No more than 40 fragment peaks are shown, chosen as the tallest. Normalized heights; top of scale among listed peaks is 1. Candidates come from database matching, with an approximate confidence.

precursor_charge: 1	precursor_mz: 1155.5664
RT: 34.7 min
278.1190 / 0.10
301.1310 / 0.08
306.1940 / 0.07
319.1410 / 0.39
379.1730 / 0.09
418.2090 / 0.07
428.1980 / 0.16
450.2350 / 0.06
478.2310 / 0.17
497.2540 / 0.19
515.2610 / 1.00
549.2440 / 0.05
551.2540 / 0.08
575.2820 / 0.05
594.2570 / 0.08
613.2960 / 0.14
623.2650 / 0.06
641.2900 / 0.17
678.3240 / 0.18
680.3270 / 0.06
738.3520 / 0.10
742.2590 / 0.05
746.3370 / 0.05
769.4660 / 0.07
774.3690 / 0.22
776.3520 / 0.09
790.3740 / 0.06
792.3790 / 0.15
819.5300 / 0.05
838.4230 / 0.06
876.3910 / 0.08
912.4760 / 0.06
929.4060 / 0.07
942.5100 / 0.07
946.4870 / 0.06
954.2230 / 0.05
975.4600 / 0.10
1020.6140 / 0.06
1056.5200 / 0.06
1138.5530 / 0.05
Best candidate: VTYNYPVHY
ID confidence: 99%
Lower-ranked matches: none in contention
Modified residues: none
Matched intensity: 59%
Bonds covered: 5 of 8
From protein: Cell cycle control protein 50A (TMEM30A, Q9NV96)
Organism: Homo sapiens
Order taken from the database: V1-Y3, H8-Y9
Ion assignments:
278.1190 / 0.10 = int. YN
301.1310 / 0.08 = y2-18
306.1940 / 0.07 = ?
319.1410 / 0.39 = y2
379.1730 / 0.09 = ?
418.2090 / 0.07 = y3
428.1980 / 0.16 = ?
450.2350 / 0.06 = a4
478.2310 / 0.17 = b4
497.2540 / 0.19 = y4-18
515.2610 / 1.00 = y4
549.2440 / 0.05 = ?
551.2540 / 0.08 = ?
575.2820 / 0.05 = ?
594.2570 / 0.08 = ?
613.2960 / 0.14 = a5
623.2650 / 0.06 = ?
641.2900 / 0.17 = b5
678.3240 / 0.18 = y5
680.3270 / 0.06 = ?
738.3520 / 0.10 = b6
742.2590 / 0.05 = ?
746.3370 / 0.05 = ?
769.4660 / 0.07 = ?
774.3690 / 0.22 = ?
776.3520 / 0.09 = ?
790.3740 / 0.06 = ?
792.3790 / 0.15 = y6
819.5300 / 0.05 = ?
838.4230 / 0.06 = ?
876.3910 / 0.08 = ?
912.4760 / 0.06 = ?
929.4060 / 0.07 = ?
942.5100 / 0.07 = ?
946.4870 / 0.06 = ?
954.2230 / 0.05 = ?
975.4600 / 0.10 = ?
1020.6140 / 0.06 = ?
1056.5200 / 0.06 = ?
1138.5530 / 0.05 = ?

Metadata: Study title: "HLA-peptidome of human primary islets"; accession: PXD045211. Species sampled: Homo sapiens. Recorded for this sample: material: pancreatic islets; clinical group: non-diabetic donor; treatment: none (untreated); extract: HLA class I-bound peptides (W6/32 immunoprecipitation). Digestion protocol: none (no protease). MS/MS acquired on timsTOF SCP.